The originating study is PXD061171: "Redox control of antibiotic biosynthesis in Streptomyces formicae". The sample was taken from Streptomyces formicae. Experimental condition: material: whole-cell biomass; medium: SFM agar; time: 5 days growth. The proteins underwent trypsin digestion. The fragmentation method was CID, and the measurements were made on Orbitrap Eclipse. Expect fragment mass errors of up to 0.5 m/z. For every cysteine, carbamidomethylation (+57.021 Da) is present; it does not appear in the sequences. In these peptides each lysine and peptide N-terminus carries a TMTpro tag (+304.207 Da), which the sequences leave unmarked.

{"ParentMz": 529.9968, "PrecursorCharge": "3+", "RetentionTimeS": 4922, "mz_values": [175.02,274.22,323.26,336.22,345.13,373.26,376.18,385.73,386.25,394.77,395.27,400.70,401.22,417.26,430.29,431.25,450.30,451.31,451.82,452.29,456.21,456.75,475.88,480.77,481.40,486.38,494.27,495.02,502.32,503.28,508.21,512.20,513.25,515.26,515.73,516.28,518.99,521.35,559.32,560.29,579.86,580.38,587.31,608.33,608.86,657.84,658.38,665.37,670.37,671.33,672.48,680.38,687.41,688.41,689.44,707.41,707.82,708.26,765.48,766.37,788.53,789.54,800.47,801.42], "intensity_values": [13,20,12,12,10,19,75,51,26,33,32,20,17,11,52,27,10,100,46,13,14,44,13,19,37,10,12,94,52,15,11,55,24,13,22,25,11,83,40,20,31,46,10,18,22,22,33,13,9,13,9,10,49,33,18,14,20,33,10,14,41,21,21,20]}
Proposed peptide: LAVTVIQEGVVR, highly likely, 90%
Share of listed intensity explained: 31%; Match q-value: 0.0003; Protein match: Acyl-CoA thioesterase 2 (KY5_2913c, A0A291Q879); Precursor neutral mass: 1586.969 Da
Annotated peaks:
b6++	451.31
y4+	430.29
y6+	687.41
b5+	788.53
y5+	559.32
b10++	658.38
b8++	579.86
y7+	800.47
b5+ isotope	789.54
y5+ isotope	560.29
y7++	400.70
y2+	274.22
y3+	373.26
b9++	608.33
b11++	707.41
y1+	175.02
b7++	515.26
y8++	450.30